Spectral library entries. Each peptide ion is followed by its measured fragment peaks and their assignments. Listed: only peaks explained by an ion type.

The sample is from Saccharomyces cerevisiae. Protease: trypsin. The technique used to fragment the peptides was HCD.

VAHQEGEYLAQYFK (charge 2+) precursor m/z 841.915
101.0716  13 = imm Q | 110.0718  100 = imm H | 120.0816  22 = imm F | 129.1031  26 = y1-H2O | 130.0870  23 = y1-NH3 | 136.0764  46 = imm Y | 147.1135  32 = y1 | 294.1829  32 = y2 | 308.1732  52 = b3 | 436.2327  17 = b4
457.2485  24 = y3 | 565.2734  13 = b5 | 568.2808  11 = y4-NH3 | 585.3066  13 = y4 | 656.3380  16 = y5 | 751.3384  10 = b7 | 914.3972  16 = b8 | 1027.5065  16 = b9 | 1098.5286  17 = b10 | 1099.5310  22 = b10 iso1
1100.5526  10 = y9-H2O | 1118.5695  13 = y9 | 1247.5905  10 = y10
Posterior probability: 0.99